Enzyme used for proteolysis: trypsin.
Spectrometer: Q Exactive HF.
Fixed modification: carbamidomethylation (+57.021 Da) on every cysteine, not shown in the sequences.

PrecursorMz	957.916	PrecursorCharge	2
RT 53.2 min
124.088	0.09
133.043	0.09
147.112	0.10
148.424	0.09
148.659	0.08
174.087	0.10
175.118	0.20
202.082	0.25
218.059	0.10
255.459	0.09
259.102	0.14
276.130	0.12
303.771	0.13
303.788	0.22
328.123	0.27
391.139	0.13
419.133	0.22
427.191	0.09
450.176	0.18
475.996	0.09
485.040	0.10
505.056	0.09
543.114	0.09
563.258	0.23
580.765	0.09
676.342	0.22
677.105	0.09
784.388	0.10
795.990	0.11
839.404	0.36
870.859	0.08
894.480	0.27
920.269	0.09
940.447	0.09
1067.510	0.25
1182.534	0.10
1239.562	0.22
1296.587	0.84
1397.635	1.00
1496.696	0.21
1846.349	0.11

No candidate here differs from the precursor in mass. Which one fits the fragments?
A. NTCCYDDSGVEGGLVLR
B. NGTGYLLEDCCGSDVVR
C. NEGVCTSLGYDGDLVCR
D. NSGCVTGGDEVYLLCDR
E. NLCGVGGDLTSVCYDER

D

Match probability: 99%
Peak annotations: imm(C(cam)) 133.043, a2 174.087, y1 175.118, b2 202.082, internal-GC 218.059, b3 259.102, a4 391.139, b4 419.133, y3 450.176, y4 563.258, y5 676.342, y6 839.404, y8 1067.510, y9 1182.534, y10 1239.562, y11 1296.587, y12 1397.635, y13 1496.696